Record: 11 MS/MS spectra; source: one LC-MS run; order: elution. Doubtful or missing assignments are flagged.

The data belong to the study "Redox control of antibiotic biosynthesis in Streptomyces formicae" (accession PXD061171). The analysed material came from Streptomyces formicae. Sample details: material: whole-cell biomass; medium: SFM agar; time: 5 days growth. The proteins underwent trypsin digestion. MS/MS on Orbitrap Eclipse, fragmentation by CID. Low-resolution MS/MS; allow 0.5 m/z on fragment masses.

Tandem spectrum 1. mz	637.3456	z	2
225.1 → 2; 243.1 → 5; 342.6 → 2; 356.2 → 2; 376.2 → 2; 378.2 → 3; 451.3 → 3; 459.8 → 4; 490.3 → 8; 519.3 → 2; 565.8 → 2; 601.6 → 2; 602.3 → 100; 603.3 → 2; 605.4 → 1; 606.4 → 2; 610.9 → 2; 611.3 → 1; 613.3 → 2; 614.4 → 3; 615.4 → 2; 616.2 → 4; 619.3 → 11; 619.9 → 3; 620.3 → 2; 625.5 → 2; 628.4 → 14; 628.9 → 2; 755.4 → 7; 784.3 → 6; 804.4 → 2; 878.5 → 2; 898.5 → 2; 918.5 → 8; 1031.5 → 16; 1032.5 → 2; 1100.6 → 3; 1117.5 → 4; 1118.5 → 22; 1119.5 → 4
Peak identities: 243.1 is y2 +SH, 356.2 is y3 +L, 519.3 is y4 +Y, 784.3 is y7 +PPA, 490.3 is b2 +[+304.2071]-AN, 755.4 is b5 +PPA, 918.5 is b6 +Y, 1031.5 is b7 +L, 1118.5 is b8 +S, 225.1 is y2-H2O, 1100.6 is b8-H2O, 628.4 is parent-H2O^2, 1032.5 is b7 M+1, 1119.5 is b8 M+1
Assignment: [+304.2071]-ANPPAYLSH
Assignment confidence: confident
Mods: a TMTpro tag on the N-terminus
Chemical formula: C52[13C]7H89N13[15N]2O16
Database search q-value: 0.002
From protein: Putative secreted protein (KY5_1800c, A0A291Q5K5)
Precursor neutral mass: 1272.677 Da

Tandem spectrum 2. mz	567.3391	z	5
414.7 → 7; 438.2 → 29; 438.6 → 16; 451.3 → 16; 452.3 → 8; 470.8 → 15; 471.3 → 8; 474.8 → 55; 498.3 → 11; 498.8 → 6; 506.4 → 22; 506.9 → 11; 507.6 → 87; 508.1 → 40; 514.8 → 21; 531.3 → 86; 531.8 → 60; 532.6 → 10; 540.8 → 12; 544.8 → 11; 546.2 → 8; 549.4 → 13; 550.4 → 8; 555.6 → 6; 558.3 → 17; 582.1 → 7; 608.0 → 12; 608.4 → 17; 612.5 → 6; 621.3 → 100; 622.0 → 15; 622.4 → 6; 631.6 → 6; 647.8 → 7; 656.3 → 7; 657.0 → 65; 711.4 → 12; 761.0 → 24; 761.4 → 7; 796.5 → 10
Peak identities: 451.3 is y1 +K[+304.2071], 470.8 is y3^2 +GK[+304.2071], 506.4 is y4^2 +A, 621.3 is y6^2 +N[+0.9840]D, 657.0 is y7^2 +A, 544.8 is b4^2, 711.4 is b7^2 +FGE, 474.8 is b7^3, 761.0 is b8^2 +V, 796.5 is b9^2 +A
Assignment: [+304.2071]-K[+304.2071]HTIFGEVAN[+0.9840]DAGK[+304.2071]K[+304.2071]
Assignment confidence: fairly confident
Mods: a TMTpro tag on the N-terminus, a TMTpro tag on K1, deamidation on N10, a TMTpro tag on K14 and a TMTpro tag on K15
Chemical formula: C103[13C]28H214N24[15N]8O35
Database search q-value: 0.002
From protein: Peptidyl-prolyl cis-trans isomerase (KY5_4089, A0A291QC88)
Precursor neutral mass: 2831.659 Da

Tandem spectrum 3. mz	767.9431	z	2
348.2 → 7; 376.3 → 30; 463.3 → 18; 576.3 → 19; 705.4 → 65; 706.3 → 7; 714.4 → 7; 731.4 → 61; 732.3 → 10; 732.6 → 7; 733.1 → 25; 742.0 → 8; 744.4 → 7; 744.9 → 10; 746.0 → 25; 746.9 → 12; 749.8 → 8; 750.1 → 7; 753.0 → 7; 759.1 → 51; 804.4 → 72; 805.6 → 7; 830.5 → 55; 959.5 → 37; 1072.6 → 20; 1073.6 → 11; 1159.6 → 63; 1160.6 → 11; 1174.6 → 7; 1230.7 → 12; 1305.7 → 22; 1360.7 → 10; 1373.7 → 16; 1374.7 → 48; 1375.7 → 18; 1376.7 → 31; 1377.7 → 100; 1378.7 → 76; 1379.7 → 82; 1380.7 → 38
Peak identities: 731.4 is y7, 830.5 is y8 +V, 959.5 is y9 +E, 1072.6 is y10 +I, 1159.6 is y11 +S, 376.3 is b1 +[+304.2071]-A, 463.3 is b2 +S, 576.3 is b3 +I, 705.4 is b4 +E, 804.4 is b5 +V, 1073.6 is b8 +PTA, 1174.6 is b9 +T, 1360.7 is b11 +SV, 714.4 is y7-NH3, 348.2 is a1, 759.1 is parent-H2O^2, 706.3 is b4 M+1, 732.3 is y7 M+1, 805.6 is b5 M+1, 1160.6 is y11 M+1
Assignment: [+304.2071]-ASIEVPTATSVR
Assignment confidence: confident
Mods: a TMTpro tag on the N-terminus
Chemical formula: C60[13C]7H116N16[15N]2O22
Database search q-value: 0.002
From protein: Multifunctional 2-oxoglutarate metabolism enzyme (KY5_5413c, A0A291QFE9)
Precursor neutral mass: 1533.872 Da

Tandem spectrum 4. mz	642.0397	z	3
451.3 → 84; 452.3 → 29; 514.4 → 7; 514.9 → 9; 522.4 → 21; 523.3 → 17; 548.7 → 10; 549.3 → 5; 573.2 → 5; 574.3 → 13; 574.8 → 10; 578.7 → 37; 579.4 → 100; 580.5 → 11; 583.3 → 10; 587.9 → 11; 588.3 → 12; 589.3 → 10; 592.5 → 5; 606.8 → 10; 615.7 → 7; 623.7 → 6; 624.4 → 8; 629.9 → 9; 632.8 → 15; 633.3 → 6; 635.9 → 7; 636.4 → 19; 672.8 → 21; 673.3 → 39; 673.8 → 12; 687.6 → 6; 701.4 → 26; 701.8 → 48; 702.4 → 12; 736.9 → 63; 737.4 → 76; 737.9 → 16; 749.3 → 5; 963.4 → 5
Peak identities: 451.3 is y1 +K[+304.2071], 522.4 is y2 +A, 579.4 is y3 +G, 636.4 is y4 +G, 749.3 is y5 +L, 632.8 is y10^2, 588.3 is b9^2, 673.3 is b11^2 +LG, 701.8 is b12^2 +G, 736.9 is b13^2 +A, 514.4 is b8-H2O^2, 578.7 is b9-H2O^2, 452.3 is y1 M+1, 580.5 is y3 M+1
Assignment: [+304.2071]-AEGPLTATELGGAK[+304.2071] selected as M+1
Assignment confidence: fairly confident
Mods: a TMTpro tag on the N-terminus and a TMTpro tag on K14
Chemical formula: C72[13C]14H145N17[15N]4O27
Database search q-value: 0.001
Precursor neutral mass: 1923.097 Da (M+1 peak)

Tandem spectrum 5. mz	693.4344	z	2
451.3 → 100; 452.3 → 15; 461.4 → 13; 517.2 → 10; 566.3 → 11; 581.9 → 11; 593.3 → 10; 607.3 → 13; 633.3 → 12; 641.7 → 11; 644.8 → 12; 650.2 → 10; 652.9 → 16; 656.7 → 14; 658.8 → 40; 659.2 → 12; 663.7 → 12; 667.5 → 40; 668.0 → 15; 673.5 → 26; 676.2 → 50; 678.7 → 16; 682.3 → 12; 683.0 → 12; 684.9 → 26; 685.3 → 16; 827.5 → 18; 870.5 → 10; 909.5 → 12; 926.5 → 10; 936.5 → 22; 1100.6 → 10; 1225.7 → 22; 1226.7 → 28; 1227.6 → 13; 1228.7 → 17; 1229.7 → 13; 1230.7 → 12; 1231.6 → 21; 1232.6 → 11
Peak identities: 451.3 is y1 +K[+304.2071], 566.3 is y2 +D, 461.4 is b2 +[+304.2071]-GV, 673.5 is b4 +VL, 452.3 is y1 M+1
Assignment: [+304.2071]-GVVLFDK[+304.2071]
Assignment confidence: fairly confident
Mods: a TMTpro tag on the N-terminus and a TMTpro tag on K7
Chemical formula: C53[13C]14H110N10[15N]4O16
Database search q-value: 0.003
From protein: Htaa domain-containing protein (KY5_2268c, A0A291Q6Z4)
Precursor neutral mass: 1384.854 Da

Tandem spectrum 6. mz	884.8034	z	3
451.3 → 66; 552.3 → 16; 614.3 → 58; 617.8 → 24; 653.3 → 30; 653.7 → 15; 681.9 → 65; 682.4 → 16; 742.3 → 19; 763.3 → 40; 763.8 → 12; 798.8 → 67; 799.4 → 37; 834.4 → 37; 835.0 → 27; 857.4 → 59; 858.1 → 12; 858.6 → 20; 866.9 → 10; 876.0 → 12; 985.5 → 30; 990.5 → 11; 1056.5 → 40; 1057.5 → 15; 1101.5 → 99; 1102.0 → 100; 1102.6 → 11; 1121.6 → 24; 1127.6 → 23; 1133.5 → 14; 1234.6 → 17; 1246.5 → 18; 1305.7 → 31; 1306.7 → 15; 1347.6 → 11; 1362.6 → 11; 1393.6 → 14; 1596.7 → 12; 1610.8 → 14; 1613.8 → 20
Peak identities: 451.3 is y1 +K[+304.2071], 614.3 is y2 +Y, 742.3 is y3 +Q, 857.4 is y4 +D, 985.5 is y5 +Q, 1056.5 is y6 +A, 1127.6 is y7 +A, 1347.6 is y9 +GY, 866.9 is y13^2, 1121.6 is b8, 1234.6 is b9 +L, 617.8 is b9^2, 1305.7 is b10 +A, 653.3 is b10^2, 1362.6 is b11 +G, 681.9 is b11^2, 763.3 is b12^2 +Y, 1596.7 is b13 +A, 798.8 is b13^2, 834.4 is b14^2 +A, 1102.0 is b18^2, 990.5 is b7-H2O, 1057.5 is y6 M+1, 1306.7 is b10 M+1
Assignment: [+304.2071]-ALTTDDSILAGYAAQDQYK[+304.2071]
Assignment confidence: confident
Mods: a TMTpro tag on the N-terminus and a TMTpro tag on K19
Chemical formula: C105[13C]14H188N24[15N]4O39
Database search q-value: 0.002
From protein: Glutamate-binding protein of ABC transporter system (KY5_5909c, A0A291QHD0)
Precursor neutral mass: 2651.388 Da

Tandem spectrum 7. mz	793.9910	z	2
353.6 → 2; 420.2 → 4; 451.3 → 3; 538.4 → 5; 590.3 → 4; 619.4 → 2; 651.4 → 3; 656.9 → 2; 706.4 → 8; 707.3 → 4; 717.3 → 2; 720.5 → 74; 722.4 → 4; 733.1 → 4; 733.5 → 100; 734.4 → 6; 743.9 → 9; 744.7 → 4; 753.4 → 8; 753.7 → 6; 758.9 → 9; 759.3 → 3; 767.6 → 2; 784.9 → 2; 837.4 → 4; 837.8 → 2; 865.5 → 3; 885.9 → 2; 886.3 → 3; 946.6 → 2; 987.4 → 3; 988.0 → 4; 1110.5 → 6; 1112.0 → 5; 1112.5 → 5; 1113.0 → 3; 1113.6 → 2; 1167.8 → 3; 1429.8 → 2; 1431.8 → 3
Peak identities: 451.3 is y1 +K[+304.2071], 538.4 is y2 +S, 865.5 is y5 +TLL, 722.4 is b4, 784.9 is parent-H2O^2
Assignment: [+304.2071]-QFAATLLSK[+304.2071]
Assignment confidence: tentative
Precursor neutral mass: 1585.967 Da

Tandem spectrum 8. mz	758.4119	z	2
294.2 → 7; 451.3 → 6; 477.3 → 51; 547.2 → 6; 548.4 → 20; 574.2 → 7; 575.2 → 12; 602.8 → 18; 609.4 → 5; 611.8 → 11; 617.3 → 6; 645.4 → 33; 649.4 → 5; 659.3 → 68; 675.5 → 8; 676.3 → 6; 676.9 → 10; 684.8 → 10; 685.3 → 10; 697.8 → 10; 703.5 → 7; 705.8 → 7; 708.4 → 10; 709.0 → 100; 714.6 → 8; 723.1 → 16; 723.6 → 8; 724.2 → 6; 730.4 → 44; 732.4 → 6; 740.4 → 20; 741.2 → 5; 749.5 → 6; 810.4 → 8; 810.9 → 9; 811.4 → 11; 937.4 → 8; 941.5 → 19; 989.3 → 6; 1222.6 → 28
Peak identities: none made
Assignment: no peptide assigned
Precursor neutral mass: 1514.809 Da

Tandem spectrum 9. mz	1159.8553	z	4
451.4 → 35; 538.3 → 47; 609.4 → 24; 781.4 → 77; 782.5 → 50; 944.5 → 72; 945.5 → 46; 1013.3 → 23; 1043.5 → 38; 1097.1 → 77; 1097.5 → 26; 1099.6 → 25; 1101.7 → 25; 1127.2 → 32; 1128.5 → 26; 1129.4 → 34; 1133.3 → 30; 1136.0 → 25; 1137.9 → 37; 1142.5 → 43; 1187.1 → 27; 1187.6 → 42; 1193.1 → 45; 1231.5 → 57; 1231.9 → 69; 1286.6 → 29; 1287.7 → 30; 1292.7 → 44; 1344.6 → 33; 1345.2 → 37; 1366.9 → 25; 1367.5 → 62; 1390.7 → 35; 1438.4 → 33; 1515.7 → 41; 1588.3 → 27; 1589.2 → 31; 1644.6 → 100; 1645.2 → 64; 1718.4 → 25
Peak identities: 451.4 is y1 +K[+304.2071], 538.3 is y2 +S, 609.4 is y3 +A, 781.4 is y5 +GD, 944.5 is y6 +Y, 1043.5 is y7 +V, 1187.6 is b8, 1286.6 is b9 +V, 1187.1 is b16^2, 1344.6 is b19^2 +DQA, 1588.3 is b23^2, 1644.6 is b24^2 +I, 1718.4 is b25^2 +F, 1099.6 is b7-NH3, 782.5 is y5 M+1, 945.5 is y6 M+1
Assignment: [+304.2071]-NQQVNDLAVEVSPEK[+304.2071]IDQADADWIFTGVYGDASK[+304.2071] selected as M+1
Assignment confidence: leaning
Runners-up: [+304.2071]-NQQVN[+0.9840]DLAVEVSPEK[+304.2071]IDQADADWIFTGVYGDASK[+304.2071] (doubtful)
Precursor neutral mass: 4635.392 Da (M+1 peak)

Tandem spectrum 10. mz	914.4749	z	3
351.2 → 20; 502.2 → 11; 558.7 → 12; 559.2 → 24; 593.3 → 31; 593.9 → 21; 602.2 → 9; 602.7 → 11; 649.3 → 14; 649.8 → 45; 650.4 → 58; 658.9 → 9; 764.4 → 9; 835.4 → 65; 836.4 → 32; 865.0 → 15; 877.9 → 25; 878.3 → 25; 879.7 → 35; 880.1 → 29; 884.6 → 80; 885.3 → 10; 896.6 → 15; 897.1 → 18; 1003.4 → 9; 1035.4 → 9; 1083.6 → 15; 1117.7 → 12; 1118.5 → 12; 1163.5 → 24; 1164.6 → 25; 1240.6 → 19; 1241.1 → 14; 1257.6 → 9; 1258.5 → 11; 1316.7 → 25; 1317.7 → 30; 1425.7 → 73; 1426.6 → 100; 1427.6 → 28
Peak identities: 1257.6 is y12, 1425.7 is y14 +PA, 764.4 is b4, 835.4 is b5 +A, 1003.4 is b7 +PA, 1316.7 is b10 +LSL, 658.9 is b10^2, 1240.6 is b22^2 or y12-NH3, 836.4 is b5 M+1
Assignment: [+304.2071]-C[+57.0215]ADLAPALSLPAPAAEQALADQPF
Assignment confidence: tentative
Precursor neutral mass: 2740.403 Da

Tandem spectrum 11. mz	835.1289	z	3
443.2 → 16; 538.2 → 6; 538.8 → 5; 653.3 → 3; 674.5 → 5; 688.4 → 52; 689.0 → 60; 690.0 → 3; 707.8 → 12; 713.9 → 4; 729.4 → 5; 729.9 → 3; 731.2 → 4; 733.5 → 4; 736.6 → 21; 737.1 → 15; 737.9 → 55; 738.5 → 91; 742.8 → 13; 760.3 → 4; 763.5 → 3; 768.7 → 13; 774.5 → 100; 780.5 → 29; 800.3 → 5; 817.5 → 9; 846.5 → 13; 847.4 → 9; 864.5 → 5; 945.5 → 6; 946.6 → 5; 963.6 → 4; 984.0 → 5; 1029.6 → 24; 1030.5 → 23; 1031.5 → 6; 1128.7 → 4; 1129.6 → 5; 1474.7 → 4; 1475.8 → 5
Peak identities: 538.2 is y5, 1029.6 is y10, 1128.7 is y11 +V, 688.4 is b10^2, 1474.7 is b11 +V, 737.9 is b11^2
Assignment: [+304.2071]-WTVEAAIDNAVPLPAITASLF
Assignment confidence: tentative
Precursor neutral mass: 2502.365 Da